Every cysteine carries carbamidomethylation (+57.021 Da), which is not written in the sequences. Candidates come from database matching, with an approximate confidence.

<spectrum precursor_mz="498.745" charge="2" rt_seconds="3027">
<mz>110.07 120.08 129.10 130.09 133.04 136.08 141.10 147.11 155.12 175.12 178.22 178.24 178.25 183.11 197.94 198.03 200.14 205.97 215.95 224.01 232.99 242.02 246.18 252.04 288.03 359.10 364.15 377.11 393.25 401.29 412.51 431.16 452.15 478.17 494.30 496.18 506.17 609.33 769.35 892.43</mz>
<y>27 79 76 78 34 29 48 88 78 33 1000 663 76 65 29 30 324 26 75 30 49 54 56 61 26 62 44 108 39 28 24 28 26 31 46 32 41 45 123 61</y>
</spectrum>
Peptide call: NLCDTFVK
Conf.: 99%
Chemical formula: C43H69N11O14S
Matched intensity: 31%
Cleavages seen: 6 of 7
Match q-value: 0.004
Measured neutral mass: 995.475 Da
Termini: one end was not made by the enzyme
Order not fixed by the main ion series: N1-L2
Assignments:
- y1, 147.11
- y2, 246.18
- y3, 393.25
- y4, 494.30
- y5, 609.33
- y6, 769.35
- y1-H2O, 129.10
- y1-NH3, 130.09
- a2, 200.14
- internal CDT-H2O, 359.10
- internal DTF, 364.15
- internal CDT, 377.11
- imm F, 120.08
- imm C(cam), 133.04

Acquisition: Sampled organism(s): Arabidopsis thaliana. Sample details: strain: Col-0; method: IP-MS, 140 min gradient, Orbitrap. Protein digestion was performed with trypsin. Fragmentation technique: HCD.